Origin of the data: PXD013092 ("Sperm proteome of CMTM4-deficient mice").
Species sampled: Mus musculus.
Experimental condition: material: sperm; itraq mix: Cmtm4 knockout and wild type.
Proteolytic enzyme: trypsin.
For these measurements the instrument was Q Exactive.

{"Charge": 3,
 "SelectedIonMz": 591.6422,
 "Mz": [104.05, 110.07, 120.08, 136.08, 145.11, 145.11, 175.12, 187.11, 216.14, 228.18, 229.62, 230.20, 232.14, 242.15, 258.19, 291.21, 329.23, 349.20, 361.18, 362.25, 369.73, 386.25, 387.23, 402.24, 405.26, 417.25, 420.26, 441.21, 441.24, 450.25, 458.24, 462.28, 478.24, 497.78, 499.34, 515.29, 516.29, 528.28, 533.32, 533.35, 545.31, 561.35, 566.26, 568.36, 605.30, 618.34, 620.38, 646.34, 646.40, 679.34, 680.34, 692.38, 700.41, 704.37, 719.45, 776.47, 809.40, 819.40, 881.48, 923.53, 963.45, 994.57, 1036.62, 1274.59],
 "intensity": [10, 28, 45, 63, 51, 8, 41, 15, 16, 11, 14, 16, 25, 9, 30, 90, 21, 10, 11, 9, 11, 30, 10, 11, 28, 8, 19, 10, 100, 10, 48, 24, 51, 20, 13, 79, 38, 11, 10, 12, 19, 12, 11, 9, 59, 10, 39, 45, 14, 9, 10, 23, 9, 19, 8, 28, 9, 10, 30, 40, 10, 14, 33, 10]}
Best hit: (+144.10)-ALGISNFN(-17.03)HFQIER (65%); else (+144.10)-ALGISN(-17.03)FNHFQIER (5%)
The site of the modification is ambiguous.
Measured neutral mass: 1771.905 Da
Labelled peaks (best match):
145.11 intact tag
120.08 immonium F
175.12 y1
386.25 b3
110.07 immonium H
692.38 y5
329.23 b2
545.31 y4
216.14 b1
499.34 b4
528.28 y4-NH3
1274.59 y10
700.41 b6
568.36 b5-H2O
417.25 y3